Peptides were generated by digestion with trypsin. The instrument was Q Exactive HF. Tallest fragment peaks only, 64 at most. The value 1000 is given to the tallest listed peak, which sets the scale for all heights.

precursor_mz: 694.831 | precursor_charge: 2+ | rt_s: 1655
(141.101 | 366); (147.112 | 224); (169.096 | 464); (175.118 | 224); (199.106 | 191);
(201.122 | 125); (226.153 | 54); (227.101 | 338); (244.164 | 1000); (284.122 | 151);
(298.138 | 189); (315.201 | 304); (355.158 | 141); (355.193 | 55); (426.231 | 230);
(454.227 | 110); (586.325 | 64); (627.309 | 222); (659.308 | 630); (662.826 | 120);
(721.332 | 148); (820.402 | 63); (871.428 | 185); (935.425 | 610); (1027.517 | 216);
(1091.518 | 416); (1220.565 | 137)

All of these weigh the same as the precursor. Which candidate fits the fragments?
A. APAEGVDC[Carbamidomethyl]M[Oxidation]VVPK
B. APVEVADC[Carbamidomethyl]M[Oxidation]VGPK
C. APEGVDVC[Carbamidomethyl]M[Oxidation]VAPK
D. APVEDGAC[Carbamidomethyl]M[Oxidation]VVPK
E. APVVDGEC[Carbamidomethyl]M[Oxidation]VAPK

C, APEGVDVC[Carbamidomethyl]M[Oxidation]VAPK. b and y ions that find a matching peak: 5 for A, 5 for B, 13 for C, 6 for D and 7 for E.

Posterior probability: 99%
Fragment annotation: 147.112 = y1 +K, 244.164 = y2 +P, 315.201 = y3 +A, 721.332 = y6 +C[Carbamidomethyl]M[Oxidation]V, 820.402 = y7 +V, 935.425 = y8 +D, 1091.518 = y10 +GV, 1220.565 = y11 +E, 659.308 = y12 2+ +P, 169.096 = b2 +AP, 298.138 = b3 +E, 355.158 = b4 +G, 454.227 = b5 +V, 226.153 = y2-H2O, 871.428 = y8-CH4SO, 1027.517 = y10-CH4SO, 627.309 = y12-CH4SO 2+, 141.101 = a2, 426.231 = a5, 662.826 = precursor-CH4SO 2+, 199.106 = PE-CO internal, 227.101 = PE internal, 284.122 = PEG internal